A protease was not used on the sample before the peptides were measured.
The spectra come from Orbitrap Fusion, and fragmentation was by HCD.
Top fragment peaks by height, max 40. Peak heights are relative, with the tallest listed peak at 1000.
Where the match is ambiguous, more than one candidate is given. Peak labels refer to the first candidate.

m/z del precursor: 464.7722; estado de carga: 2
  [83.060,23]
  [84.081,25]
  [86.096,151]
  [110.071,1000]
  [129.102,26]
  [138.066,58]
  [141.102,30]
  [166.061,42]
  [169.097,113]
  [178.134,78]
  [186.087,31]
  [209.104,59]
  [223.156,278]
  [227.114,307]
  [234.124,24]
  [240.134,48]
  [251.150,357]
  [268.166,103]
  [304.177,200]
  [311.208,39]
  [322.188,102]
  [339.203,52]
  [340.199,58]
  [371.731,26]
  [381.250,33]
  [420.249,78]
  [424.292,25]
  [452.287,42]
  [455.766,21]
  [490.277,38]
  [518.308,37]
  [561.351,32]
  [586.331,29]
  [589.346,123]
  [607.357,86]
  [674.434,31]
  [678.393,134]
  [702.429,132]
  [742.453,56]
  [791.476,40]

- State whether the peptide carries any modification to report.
  No modification to report.

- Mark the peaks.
  86.096 imm. L/I; 110.071 imm. H; 141.102 int(AP-28); 169.097 int(AP); 209.104 y2-18; 223.156 a2; 227.114 y2; 240.134 int(APA); 251.150 b2; 268.166 int(PAV); 322.188 b3; 339.203 int(APAV); 340.199 y3; 381.250 int(PAVI); 420.249 b8^2; 455.766 parent-18^2; 490.277 b5; 518.308 int(PAVIH); 561.351 a6; 589.346 b6; 607.357 y6; 674.434 a7; 678.393 y7; 702.429 b7; 791.476 y8

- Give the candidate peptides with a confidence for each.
  HLAPAVIHA [99%]